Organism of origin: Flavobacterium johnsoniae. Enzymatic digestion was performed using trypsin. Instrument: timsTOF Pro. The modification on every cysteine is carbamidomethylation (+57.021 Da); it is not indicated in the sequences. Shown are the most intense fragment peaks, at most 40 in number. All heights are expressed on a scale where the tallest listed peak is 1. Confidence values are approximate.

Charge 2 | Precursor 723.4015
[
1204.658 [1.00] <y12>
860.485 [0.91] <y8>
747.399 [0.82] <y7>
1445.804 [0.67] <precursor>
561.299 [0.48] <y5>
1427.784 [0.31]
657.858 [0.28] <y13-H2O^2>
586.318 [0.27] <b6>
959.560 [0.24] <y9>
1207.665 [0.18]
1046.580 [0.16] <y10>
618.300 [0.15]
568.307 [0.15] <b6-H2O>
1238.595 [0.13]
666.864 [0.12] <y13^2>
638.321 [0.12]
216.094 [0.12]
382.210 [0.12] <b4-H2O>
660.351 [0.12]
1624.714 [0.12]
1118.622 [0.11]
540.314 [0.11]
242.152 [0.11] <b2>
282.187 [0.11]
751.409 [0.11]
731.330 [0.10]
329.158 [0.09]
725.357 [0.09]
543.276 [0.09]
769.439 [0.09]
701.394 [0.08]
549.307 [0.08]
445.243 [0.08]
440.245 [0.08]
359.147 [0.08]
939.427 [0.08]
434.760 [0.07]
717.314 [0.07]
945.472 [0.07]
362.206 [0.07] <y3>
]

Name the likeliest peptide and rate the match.
IQSASVLSVAQNTK
Assignment confidence: very strong

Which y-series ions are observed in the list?
y3, y5, y7, y8, y9, y10, y12 and y13.